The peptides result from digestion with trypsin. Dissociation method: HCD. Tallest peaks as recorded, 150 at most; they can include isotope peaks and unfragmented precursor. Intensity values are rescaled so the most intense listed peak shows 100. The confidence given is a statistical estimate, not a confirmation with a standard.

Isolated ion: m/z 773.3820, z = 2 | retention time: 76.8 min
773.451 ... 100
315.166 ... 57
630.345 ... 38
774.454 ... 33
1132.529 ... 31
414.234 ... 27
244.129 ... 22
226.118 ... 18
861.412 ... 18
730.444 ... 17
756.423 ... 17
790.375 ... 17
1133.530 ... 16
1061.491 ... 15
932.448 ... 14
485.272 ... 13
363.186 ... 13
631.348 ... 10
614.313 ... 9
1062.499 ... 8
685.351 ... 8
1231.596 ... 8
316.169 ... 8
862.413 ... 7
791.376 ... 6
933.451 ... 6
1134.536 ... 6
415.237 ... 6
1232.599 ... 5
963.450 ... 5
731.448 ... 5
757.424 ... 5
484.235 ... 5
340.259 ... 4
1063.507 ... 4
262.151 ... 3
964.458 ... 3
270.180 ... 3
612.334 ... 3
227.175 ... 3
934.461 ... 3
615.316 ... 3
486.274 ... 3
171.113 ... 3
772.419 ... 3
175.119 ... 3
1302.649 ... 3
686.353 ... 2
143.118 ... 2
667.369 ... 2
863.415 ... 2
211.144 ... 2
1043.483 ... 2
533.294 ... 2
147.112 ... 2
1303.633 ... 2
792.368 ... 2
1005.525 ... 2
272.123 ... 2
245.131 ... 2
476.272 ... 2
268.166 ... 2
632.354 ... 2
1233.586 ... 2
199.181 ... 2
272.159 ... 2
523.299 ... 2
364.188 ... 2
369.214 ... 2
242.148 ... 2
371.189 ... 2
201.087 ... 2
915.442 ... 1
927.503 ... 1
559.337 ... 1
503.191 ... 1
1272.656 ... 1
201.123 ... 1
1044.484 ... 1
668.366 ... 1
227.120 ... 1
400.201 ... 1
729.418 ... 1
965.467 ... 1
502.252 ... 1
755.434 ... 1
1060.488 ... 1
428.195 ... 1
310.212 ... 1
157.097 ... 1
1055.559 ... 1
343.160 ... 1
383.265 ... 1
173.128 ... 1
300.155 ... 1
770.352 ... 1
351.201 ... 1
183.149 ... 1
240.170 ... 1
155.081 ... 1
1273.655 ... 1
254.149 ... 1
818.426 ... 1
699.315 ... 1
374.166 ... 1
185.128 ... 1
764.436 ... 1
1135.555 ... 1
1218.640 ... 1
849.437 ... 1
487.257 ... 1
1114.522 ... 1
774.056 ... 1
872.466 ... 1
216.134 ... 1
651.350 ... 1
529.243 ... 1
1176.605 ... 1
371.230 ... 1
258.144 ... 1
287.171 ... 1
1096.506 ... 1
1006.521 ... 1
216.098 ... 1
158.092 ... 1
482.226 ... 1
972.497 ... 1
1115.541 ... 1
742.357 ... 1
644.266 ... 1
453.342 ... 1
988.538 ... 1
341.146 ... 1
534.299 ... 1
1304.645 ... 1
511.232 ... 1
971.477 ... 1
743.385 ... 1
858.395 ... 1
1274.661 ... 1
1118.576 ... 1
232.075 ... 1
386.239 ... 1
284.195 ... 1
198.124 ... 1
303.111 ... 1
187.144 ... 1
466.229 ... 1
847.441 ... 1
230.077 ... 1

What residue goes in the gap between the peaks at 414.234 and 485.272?
The distance between the peaks is 71.038, which fits the residue mass of alanine (A), 71.037.

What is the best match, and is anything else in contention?
[Carbamyl]-SIAVAEAAC[Carbamidomethyl]PGITDK
Match confidence: almost certain

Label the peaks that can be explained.
147.112 = y1 +K, 363.186 = y3 +TD, 476.272 = y4 +I, 533.294 = y5 +G, 630.345 = y6 +P, 790.375 = y7 +C[Carbamidomethyl], 861.412 = y8 +A, 932.448 = y9 +A, 1061.491 = y10 +E, 1132.529 = y11 +A, 1231.596 = y12 +V, 244.129 = b2 +[Carbamyl]-SI, 315.166 = b3 +A, 414.234 = b4 +V, 485.272 = b5 +A, 614.313 = b6 +E, 685.351 = b7 +A, 612.334 = y6-H2O, 1043.483 = y10-H2O, 1114.522 = y11-H2O, 226.118 = b2-H2O, 216.134 = a2, 287.171 = a3, 386.239 = a4, 143.118 = int AV-CO, 155.081 = int PG, 171.113 = int AV, 185.128 = int IA, 201.087 = int AE, 232.075 = int AC[Carbamidomethyl], 242.148 = int AVA, 254.149 = int GIT-H2O, 268.166 = int PGI, 272.123 = int AEA, 272.159 = int GIT, 284.195 = int IAV, 300.155 = int VAE, 303.111 = int AAC[Carbamidomethyl], 343.160 = int AEAA, 369.214 = int PGIT, 371.189 = int AVAE, 428.195 = int C[Carbamidomethyl]PGI, 227.120 = b2-H2O iso1, 245.131 = b2 iso1, 316.169 = b3 iso1, 364.188 = y3 iso1, 415.237 = b4 iso1, 486.274 = b5 iso1, 534.299 = y5 iso1, 615.316 = b6 iso1, 631.348 = y6 iso1, 632.354 = y6 iso2, 686.353 = b7 iso1, 791.376 = y7 iso1, 862.413 = y8 iso1, 863.415 = y8 iso2, 933.451 = y9 iso1, 934.461 = y9 iso2, 1044.484 = y10-H2O iso1, 1062.499 = y10 iso1, 1063.507 = y10 iso2, 1133.530 = y11 iso1, 1134.536 = y11 iso2, 1232.599 = y12 iso1

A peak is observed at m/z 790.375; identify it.
The peak at m/z 790.375 is assigned to y7, which represents the last 7 residues (CPGITDK), charge 1+.

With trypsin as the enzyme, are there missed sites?
There are none.